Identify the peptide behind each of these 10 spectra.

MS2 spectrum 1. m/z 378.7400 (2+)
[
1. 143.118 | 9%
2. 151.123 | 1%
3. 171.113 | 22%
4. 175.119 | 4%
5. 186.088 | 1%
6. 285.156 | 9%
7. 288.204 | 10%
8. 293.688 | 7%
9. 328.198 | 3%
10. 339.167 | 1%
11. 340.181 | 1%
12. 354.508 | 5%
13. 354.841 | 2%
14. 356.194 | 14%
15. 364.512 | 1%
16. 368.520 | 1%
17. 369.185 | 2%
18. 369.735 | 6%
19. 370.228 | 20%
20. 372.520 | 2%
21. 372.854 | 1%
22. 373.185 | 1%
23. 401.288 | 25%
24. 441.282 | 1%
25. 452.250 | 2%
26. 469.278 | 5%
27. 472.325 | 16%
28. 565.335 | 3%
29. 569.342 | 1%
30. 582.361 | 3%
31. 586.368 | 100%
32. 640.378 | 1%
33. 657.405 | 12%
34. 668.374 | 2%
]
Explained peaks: {"y1 +R": 175.119, "y2 +I": 288.204, "y3 +I": 401.288, "y4 +A": 472.325, "y5 +N": 586.368, "y5++": 293.688, "y6 +A": 657.405, "b2 +VA": 171.113, "b3 +N": 285.156, "b4 +A": 356.194, "b5 +I": 469.278, "b6 +I": 582.361, "y5-NH3": 569.342, "y6-NH3": 640.378, "b4-NH3": 339.167, "b5-NH3": 452.250, "b6-NH3": 565.335, "a2": 143.118, "a4": 328.198, "a5": 441.282, "parent-H2O++": 369.735, "parent-NH3++": 370.228, "int AN": 186.088}
First choice: VANAIIR
Assignment confidence: 99%

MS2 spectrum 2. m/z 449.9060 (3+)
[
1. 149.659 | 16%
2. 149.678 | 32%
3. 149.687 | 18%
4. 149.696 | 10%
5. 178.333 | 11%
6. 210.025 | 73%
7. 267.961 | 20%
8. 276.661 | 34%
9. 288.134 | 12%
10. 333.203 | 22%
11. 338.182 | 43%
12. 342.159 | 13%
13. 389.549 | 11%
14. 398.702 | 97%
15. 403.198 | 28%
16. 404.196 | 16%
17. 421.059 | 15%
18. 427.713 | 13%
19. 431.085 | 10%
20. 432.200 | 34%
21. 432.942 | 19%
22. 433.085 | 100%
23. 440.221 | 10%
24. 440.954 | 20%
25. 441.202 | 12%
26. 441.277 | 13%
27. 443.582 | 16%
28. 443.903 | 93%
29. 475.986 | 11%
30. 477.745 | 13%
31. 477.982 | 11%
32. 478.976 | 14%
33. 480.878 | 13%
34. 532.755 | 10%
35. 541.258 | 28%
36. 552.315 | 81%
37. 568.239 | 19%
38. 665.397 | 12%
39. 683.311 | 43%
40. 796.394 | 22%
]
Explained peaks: {"y2 +YR": 338.182, "y4 +TI": 552.315, "y4++": 276.661, "y5 +I": 665.397, "y5++": 333.203, "b6": 683.311, "b6++": 342.159, "b7 +I": 796.394, "b7++": 398.702, "b8-H2O++": 440.221, "parent-H2O+++": 443.903}
First choice: RPNDEAITIYR
Assignment confidence: 90%

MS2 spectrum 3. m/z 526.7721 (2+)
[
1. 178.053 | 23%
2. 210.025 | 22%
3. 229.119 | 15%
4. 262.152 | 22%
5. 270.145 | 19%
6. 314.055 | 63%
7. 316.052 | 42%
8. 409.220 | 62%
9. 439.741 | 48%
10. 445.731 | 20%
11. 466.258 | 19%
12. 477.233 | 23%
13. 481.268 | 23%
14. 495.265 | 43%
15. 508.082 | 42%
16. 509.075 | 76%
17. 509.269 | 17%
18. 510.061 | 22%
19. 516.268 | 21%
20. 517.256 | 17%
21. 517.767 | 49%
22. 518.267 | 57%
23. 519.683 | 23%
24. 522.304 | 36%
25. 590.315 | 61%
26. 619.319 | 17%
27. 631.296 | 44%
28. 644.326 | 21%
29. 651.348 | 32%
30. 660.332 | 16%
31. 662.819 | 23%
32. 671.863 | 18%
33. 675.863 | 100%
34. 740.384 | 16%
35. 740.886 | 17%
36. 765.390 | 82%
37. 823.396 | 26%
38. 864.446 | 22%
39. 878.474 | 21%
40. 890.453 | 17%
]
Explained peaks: {"y2 +SR": 262.152, "y3 +F": 409.220, "y4 +I": 522.304, "y5 +E": 651.348, "y6 +N": 765.390, "y7 +I": 878.474, "y7++": 439.741, "b6": 644.326, "b3-H2O": 270.145, "parent-H2O++": 517.767, "int EIFS": 477.233, "parent-H2O++ isotope": 518.267}
First choice: SSINEIFSR
Assignment confidence: 99%

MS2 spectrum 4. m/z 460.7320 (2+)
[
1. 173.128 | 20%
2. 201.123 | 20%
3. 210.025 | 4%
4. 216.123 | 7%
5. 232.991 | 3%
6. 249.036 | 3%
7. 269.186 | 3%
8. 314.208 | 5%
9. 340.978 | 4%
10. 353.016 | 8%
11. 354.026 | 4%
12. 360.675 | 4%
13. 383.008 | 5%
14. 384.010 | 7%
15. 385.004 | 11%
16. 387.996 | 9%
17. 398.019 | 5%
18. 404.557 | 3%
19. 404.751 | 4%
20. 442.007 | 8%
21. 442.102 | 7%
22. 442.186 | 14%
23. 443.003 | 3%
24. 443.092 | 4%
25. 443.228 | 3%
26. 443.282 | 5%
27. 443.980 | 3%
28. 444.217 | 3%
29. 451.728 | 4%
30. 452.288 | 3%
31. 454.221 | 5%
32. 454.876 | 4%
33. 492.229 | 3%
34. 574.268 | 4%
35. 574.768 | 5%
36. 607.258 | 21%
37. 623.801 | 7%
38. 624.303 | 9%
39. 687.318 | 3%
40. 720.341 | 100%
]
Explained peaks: {"y4": 492.229, "y5 +D": 607.258, "y6 +L": 720.341, "y6++": 360.675, "b2 +SL": 201.123, "b3 +L": 314.208, "b6 +DEE": 687.318, "a2": 173.128, "parent-H2O++": 451.728}
First choice: SLLDEESK
Assignment confidence: 95%

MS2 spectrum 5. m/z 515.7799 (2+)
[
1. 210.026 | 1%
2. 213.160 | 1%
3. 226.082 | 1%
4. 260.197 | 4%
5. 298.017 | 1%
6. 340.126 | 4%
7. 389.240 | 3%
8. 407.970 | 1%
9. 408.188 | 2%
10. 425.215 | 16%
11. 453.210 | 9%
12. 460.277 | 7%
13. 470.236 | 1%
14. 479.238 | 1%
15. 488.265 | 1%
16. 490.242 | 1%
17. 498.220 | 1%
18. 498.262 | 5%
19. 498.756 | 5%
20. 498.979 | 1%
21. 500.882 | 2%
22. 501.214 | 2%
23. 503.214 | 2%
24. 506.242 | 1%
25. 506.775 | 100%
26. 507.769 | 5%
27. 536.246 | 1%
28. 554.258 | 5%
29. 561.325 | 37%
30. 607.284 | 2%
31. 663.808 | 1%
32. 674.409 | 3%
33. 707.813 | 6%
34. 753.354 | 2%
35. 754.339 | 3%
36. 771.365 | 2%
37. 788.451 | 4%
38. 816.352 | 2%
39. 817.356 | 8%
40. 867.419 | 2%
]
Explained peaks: {"y2 +IK": 260.197, "y3 +E": 389.240, "y4 +A": 460.277, "y5 +T": 561.325, "y6 +I": 674.409, "y7 +N": 788.451, "b4": 470.236, "b7 +TAE": 771.365, "b2-NH3": 226.082, "b3-NH3": 340.126, "b4-NH3": 453.210, "b5-NH3": 554.258, "b7-H2O": 753.354, "b7-NH3": 754.339, "b8-NH3": 867.419, "parent-H2O++": 506.775}
First choice: QNNITAEIK
Assignment confidence: 99%

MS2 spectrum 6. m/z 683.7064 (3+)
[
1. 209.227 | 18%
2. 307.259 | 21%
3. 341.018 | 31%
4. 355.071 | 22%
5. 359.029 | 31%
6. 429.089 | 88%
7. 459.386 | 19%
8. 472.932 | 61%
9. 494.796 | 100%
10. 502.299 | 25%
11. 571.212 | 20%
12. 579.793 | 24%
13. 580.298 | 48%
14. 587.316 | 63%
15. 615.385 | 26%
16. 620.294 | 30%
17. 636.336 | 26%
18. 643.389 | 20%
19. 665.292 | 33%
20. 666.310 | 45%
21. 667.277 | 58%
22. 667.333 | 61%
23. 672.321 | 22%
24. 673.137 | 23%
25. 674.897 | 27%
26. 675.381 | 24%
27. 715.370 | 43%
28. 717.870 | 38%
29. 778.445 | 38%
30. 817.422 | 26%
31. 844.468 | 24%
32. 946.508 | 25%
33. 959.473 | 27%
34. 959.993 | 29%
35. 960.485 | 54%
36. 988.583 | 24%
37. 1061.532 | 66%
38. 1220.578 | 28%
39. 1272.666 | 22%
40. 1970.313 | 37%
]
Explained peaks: {"y4": 502.299, "y5 +I": 615.385, "y6 +Y": 778.445, "y8 +PI": 988.583, "y8++": 494.796, "b8": 946.508, "b9 +D": 1061.532}
First choice: LPFIEFQADPIYINQIK
Assignment confidence: 90%

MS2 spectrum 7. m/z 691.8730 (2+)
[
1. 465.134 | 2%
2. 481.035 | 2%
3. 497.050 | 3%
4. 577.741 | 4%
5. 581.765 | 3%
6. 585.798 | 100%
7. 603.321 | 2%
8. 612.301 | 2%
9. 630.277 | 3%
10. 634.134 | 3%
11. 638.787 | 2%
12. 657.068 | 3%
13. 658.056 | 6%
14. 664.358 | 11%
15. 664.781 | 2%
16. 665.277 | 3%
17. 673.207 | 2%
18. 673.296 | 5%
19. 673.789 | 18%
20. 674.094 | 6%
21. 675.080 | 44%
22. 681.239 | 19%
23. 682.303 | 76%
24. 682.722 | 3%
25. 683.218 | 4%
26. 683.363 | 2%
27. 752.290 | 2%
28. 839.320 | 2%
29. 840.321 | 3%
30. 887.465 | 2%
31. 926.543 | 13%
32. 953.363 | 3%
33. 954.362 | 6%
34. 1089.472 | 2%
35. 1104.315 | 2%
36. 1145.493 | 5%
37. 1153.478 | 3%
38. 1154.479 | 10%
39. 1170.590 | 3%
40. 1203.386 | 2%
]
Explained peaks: {"y5": 603.321, "y8 +GNI": 887.465, "y11 +PGE": 1170.590, "y11++": 585.798, "parent-NH3++": 683.363}
First choice: LVPGEGNITVNNR
Assignment confidence: 90%

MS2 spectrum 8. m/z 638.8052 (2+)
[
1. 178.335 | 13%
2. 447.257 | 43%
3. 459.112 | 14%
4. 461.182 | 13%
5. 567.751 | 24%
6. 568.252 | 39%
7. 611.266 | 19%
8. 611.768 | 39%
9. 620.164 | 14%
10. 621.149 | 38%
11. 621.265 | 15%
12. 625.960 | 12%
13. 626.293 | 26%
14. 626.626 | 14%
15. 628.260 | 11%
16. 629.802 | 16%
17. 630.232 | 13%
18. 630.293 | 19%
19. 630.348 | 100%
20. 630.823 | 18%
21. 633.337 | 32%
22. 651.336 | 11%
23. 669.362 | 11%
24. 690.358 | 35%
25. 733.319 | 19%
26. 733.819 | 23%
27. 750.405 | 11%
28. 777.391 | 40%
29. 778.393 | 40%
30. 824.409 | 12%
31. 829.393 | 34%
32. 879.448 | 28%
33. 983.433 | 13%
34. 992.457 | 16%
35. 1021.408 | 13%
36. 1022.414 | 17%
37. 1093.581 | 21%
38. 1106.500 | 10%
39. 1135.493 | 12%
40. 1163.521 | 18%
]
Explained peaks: {"y5": 669.362, "y6 +C[+57.0215]": 829.393, "y7 +Y": 992.457, "y8 +N": 1106.500, "y9 +G": 1163.521, "b8": 983.433, "parent-H2O++": 629.802, "parent-NH3++": 630.293}
First choice: IGNYC[+57.0215]FDIFK
Assignment confidence: 90%

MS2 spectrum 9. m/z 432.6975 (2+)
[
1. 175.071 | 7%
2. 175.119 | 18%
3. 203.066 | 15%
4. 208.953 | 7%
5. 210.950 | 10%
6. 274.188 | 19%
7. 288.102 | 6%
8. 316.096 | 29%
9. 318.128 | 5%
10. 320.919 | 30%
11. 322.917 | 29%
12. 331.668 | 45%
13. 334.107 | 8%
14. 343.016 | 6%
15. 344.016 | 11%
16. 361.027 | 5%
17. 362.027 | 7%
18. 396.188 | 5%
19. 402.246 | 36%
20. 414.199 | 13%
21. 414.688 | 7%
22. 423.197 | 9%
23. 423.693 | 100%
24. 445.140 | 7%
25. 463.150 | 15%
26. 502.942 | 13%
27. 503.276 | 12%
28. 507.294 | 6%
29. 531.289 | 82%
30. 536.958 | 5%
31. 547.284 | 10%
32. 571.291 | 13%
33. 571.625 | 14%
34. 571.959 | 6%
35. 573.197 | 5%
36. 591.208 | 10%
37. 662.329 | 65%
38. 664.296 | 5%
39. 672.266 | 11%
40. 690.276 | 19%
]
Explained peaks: {"y1 +R": 175.119, "y2 +V": 274.188, "y3 +Q": 402.246, "y4 +E": 531.289, "y5 +M": 662.329, "y5++": 331.668, "b2 +DS": 203.066, "b3 +M": 334.107, "b4 +E": 463.150, "b5 +Q": 591.208, "b6 +V": 690.276, "b3-H2O": 316.096, "b4-H2O": 445.140, "b5-H2O": 573.197, "b6-H2O": 672.266, "a2": 175.071, "parent-H2O++": 423.693}
First choice: DSMEQVR
Assignment confidence: 99%

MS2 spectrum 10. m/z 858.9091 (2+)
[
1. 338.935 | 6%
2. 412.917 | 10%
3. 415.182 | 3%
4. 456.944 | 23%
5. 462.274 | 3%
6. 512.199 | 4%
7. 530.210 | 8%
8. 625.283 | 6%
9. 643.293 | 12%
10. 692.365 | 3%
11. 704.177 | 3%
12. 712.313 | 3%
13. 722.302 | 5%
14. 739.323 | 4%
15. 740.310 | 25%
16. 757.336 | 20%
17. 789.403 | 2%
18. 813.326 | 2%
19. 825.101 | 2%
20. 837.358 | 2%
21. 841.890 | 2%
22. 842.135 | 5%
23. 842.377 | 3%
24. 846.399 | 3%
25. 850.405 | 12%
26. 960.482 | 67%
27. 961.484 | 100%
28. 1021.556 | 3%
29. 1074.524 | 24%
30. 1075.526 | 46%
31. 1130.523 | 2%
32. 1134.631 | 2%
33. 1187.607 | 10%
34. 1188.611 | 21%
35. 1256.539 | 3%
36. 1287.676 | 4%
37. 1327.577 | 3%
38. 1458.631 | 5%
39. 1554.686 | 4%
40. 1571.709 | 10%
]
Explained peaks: {"y4": 462.274, "y6 +TE": 692.365, "y9 +PGN": 960.482, "y10 +N": 1074.524, "y11 +L": 1187.607, "b5": 530.210, "b6 +L": 643.293, "b7 +N": 757.336, "y8-NH3": 846.399, "b5-H2O": 512.199, "b6-H2O": 625.283, "b7-H2O": 739.323, "b7-NH3": 740.310, "b8-NH3": 837.358}
First choice: GEDEVLNPGNTEAMIK
Assignment confidence: 90%

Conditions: The analysed material came from Staphylococcus aureus. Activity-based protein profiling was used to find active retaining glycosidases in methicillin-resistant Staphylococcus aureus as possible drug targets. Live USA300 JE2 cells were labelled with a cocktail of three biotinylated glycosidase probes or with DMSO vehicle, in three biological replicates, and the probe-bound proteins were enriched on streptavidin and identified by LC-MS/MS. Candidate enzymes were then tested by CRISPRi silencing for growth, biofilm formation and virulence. Sample details: strain: USA300 JE2; material: cells; medium: tryptic soy agar with 100 mM MgCl2; time: 24 h growth; extract: streptavidin enrichment of probe-labelled proteins. Proteins were cut into peptides with trypsin. Which instrument and fragmentation? LTQ Orbitrap and CID.